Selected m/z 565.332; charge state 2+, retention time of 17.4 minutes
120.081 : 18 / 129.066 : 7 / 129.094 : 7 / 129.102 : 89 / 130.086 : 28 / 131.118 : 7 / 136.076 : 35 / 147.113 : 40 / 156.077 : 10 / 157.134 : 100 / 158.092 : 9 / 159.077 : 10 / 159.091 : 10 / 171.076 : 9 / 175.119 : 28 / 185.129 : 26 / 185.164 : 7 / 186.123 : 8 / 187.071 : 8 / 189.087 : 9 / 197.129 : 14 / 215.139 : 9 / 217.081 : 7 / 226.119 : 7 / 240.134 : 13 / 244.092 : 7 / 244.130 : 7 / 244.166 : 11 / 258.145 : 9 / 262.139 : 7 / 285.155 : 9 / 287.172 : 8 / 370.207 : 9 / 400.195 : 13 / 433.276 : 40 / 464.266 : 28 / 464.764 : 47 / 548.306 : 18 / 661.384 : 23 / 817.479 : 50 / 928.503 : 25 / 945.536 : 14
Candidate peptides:
1) AIQGVLDTGKK 0.99
Matched intensity: 64%
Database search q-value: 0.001
Source protein: Spectrin alpha chain, non-erythrocytic 1 (Sptan1, P16546)
Location: 1819-1829
Residues whose order the peaks leave open: A1-I2, T8-K10
Marked peaks: 147.113 y1, 433.276 y4, 548.306 y5, 661.384 y6, 817.479 y8, 945.536 y9, 185.129 b2, 370.207 b4, 129.102 y1-H2O, 130.086 y1-NH3, 928.503 y9-NH3, 464.266 y9-H2O^2+, 157.134 a2, 159.077 internal TG, 186.123 internal GK, 189.087 internal DT-CO, 217.081 internal DT, 285.155 internal QGV, 287.172 internal TGK

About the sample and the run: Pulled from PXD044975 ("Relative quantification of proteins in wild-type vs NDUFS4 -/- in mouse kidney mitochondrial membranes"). The sample originates from Mus musculus. Sample details: material: kidney mitochondrial membranes; genotype: Ndufs4 knockout (-/-); health: Leigh syndrome model; time: age 4-5 weeks. Enzyme: trypsin. Which instrument and fragmentation? Q Exactive HF and HCD.